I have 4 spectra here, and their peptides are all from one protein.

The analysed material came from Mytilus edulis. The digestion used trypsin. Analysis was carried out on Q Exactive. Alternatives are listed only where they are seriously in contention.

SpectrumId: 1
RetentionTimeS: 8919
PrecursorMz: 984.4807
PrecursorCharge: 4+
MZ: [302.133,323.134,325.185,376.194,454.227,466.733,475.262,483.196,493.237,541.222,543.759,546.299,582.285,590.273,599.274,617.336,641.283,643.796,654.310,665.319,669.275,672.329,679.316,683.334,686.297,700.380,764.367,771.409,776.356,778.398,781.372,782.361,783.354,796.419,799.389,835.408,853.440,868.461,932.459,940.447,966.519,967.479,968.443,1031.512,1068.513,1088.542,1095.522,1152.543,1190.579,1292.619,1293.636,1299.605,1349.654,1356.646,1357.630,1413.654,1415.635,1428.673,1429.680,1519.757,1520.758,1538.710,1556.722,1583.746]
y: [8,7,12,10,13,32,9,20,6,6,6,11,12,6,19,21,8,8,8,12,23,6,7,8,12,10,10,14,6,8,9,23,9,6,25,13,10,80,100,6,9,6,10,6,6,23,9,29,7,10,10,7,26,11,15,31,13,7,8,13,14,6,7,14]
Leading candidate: QQWGWLWTEAAAQPNLEQTLGIGGFGYPAM(ox)AAVNSR
P(correct): 99%
Identified fragments: 302.133 (internal-TEA); 325.185 (internal-PNL); 376.194 (y3+); 454.227 (internal-PNLE); 466.733 (y9++); 475.262 (y4+); 483.196 (b4-NH3+); 546.299 (y5+); 582.285 (internal-PNLEQ); 617.336 (y6+); 669.275 (b5-NH3+); 683.334 (internal-PNLEQT); 686.297 (b5+); 764.367 (y7+); 771.409 (y8-CH4SO+); 781.372 (b6-H2O+); 782.361 (b6-NH3+); 799.389 (b6+); 835.408 (y8+); 868.461 (y9-CH4SO+); 932.459 (y9+); 968.443 (b7-NH3+); 1068.513 (b8-H2O+); 1088.542 (y11-CH4SO+); 1095.522 (y10+); 1152.543 (y11+); 1299.605 (y12+); 1349.654 (y14-CH4SO+); 1356.646 (y13+); 1357.630 (b11+); 1413.654 (y14+); 1428.673 (b12+); 1429.680 (b12+ M+1); 1519.757 (y16-CH4SO+); 1520.758 (y16-CH4SO+ M+1); 1538.710 (b13-H2O+); 1556.722 (b13+); 1583.746 (y16+)

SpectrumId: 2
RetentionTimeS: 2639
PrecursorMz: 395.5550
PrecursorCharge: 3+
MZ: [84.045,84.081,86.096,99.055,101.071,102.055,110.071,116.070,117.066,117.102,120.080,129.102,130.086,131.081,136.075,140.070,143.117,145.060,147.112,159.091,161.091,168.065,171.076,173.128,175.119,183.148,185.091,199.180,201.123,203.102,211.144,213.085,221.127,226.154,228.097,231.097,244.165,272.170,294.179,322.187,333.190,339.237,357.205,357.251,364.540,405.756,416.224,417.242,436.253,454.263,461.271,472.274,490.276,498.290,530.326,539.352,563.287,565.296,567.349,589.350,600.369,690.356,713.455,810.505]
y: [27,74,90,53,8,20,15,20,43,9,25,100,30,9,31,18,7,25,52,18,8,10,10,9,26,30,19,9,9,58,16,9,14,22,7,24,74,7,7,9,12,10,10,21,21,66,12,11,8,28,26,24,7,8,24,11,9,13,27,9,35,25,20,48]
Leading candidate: GSTEPLKDLPK
P(correct): 99%
Identified fragments: 84.045 (imm E-H2O); 84.081 (imm K-NH3); 86.096 (imm L/I); 102.055 (imm E); 117.066 (a2+); 129.102 (y1-H2O+); 130.086 (y1-NH3+); 145.060 (b2+); 147.112 (y1+); 226.154 (y2-H2O+); 228.097 (b3-H2O+); 244.165 (y2+); 339.237 (y3-H2O+); 357.251 (y3+); 405.756 (y7++); 454.263 (y4-H2O+); 461.271 (y8-H2O++); 472.274 (y4+); 567.349 (internal-PLKDL); 600.369 (y5+); 713.455 (y6+); 810.505 (y7+)

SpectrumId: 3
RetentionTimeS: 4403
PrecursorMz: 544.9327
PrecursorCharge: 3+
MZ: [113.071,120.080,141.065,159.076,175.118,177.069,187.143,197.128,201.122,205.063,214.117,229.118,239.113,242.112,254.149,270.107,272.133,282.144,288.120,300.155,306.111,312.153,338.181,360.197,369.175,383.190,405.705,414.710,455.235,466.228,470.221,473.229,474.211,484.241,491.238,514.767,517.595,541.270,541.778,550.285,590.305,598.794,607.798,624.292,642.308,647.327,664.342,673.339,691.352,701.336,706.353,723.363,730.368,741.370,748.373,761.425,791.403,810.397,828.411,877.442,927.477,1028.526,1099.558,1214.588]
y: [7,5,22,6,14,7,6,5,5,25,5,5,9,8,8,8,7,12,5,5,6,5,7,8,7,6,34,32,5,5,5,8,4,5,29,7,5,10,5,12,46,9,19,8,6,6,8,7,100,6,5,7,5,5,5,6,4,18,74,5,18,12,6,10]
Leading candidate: M(ox)GTLDATVHTVMANR
P(correct): 99%
Identified fragments: 141.065 (b2-CH4SO+); 159.076 (internal-GT); 175.118 (y1+); 177.069 (a2+); 201.122 (internal-TV); 205.063 (b2+); 229.118 (internal-LD); 239.113 (internal-HT); 242.112 (b3-CH4SO+); 270.107 (internal-DAT-H2O); 272.133 (y2-NH3+); 288.120 (internal-DAT); 300.155 (internal-LDA); 306.111 (b3+); 338.181 (internal-TVH); 360.197 (y3+); 405.705 (y7-H2O++); 414.710 (y7++); 455.235 (y8-H2O++); 470.221 (b5-CH4SO+); 473.229 (y4-H2O+); 474.211 (y4-NH3+); 491.238 (y4+); 514.767 (y9++); 550.285 (y10++); 590.305 (y5+); 598.794 (y11-H2O++); 607.798 (y11++); 642.308 (b7-CH4SO+); 664.342 (y12++); 673.339 (y6-H2O+); 691.352 (y6+); 706.353 (y13-NH3++); 741.370 (b8-CH4SO+); 810.397 (y7-H2O+); 828.411 (y7+); 927.477 (y8+); 1028.526 (y9+); 1099.558 (y10+); 1214.588 (y11+)

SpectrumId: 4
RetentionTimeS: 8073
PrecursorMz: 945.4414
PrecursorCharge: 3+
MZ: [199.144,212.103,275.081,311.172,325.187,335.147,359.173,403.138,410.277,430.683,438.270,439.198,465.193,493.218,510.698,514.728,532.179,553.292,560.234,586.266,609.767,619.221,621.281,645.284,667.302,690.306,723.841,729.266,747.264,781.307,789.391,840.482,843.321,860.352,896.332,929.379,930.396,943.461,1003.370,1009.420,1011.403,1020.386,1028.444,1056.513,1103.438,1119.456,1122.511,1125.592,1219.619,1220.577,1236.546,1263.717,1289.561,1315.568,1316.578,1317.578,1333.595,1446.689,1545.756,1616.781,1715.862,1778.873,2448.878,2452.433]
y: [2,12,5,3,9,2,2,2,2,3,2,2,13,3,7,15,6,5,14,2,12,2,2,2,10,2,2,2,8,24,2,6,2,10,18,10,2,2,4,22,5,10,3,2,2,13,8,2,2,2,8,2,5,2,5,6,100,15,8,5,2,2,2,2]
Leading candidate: NC(cam)QESQLC(cam)VVAVLPNILDC(cam)QSAC(cam)R
P(correct): 99%
Identified fragments: 199.144 (internal-VV); 212.103 (internal-PN); 275.081 (b2+); 325.187 (internal-LPN); 335.147 (y2+); 359.173 (internal-C(cam)VV); 403.138 (b3+); 438.270 (internal-LPNI); 493.218 (y4+); 532.179 (b4+); 609.767 (y10-H2O++); 619.221 (b5+); 621.281 (y5+); 667.302 (y11++); 723.841 (y12++); 729.266 (b6-H2O+); 747.264 (b6+); 781.307 (y6+); 843.321 (b7-NH3+); 860.352 (b7+); 896.332 (y7+); 1003.370 (b8-NH3+); 1009.420 (y8+); 1020.386 (b8+); 1119.456 (b9+); 1122.511 (y9+); 1236.546 (y10+); 1289.561 (b11+); 1315.568 (y11-H2O+); 1316.578 (y11-NH3+); 1317.578 (y11-NH3+ M+1); 1333.595 (y11+); 1446.689 (y12+); 1545.756 (y13+); 1616.781 (y14+); 1715.862 (y15+)

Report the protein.
protein disulfide-isomerase (MEDL_3783, A0A8S3PWP0).

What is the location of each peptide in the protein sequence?
MGTLDATVHTVMANR (70-84), NCQESQLCVVAVLPNILDCQSACR (147-170), QQWGWLWTEAAAQPNLEQTLGIGGFGYPAMAAVNSR (187-222), GSTEPLKDLPK (250-260).

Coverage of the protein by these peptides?
The peptides cover 86 of the 294 residues, i.e. 29%.